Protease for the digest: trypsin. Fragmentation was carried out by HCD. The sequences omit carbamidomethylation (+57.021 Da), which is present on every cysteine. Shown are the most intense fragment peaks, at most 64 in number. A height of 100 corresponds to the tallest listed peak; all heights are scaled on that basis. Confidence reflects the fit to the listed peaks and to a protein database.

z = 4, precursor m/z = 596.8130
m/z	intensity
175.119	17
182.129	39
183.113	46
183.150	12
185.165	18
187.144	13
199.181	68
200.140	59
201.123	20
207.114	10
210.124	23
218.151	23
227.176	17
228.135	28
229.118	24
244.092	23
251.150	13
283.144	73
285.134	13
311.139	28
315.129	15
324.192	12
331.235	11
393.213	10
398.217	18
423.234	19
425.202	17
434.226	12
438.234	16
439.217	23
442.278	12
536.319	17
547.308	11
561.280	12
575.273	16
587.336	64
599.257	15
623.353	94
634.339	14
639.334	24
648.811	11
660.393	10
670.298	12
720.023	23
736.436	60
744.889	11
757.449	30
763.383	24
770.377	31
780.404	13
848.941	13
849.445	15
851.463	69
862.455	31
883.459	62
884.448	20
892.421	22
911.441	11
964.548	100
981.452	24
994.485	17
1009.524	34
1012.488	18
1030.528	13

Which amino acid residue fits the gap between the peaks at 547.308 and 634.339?
A residue mass of 87.032, that of serine (S), matches the observed gap of 87.031.

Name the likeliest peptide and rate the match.
LLGADAFHAGLATHFVESSELAK
Estimated confidence: firm

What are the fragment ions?
199.181 [a(2)] | 200.140 [y(2)-H2O] | 201.123 [y(2)-NH3] | 218.151 [y(2)] | 227.176 [b(2)] | 331.235 [y(3)] | 547.308 [y(5)] | 634.339 [y(6)] | 720.023 [y(21)³⁺] | 744.889 [y(14)²⁺] | 763.383 [y(7)] | 780.404 [y(15)²⁺] | 848.941 [y(16)²⁺] | 849.445 [y(16)²⁺ isotope] | 862.455 [y(8)] | 1009.524 [y(9)]
Likely interfering peptide: QVLDISITFR, 2+, precursor 596.34. Ions: 175.119 [y(1)] | 228.135 [b(2)] | 423.234 [y(3)] | 536.319 [y(4)] | 623.353 [y(5)] | 736.436 [y(6)] | 851.463 [y(7)] | 964.548 [y(8)]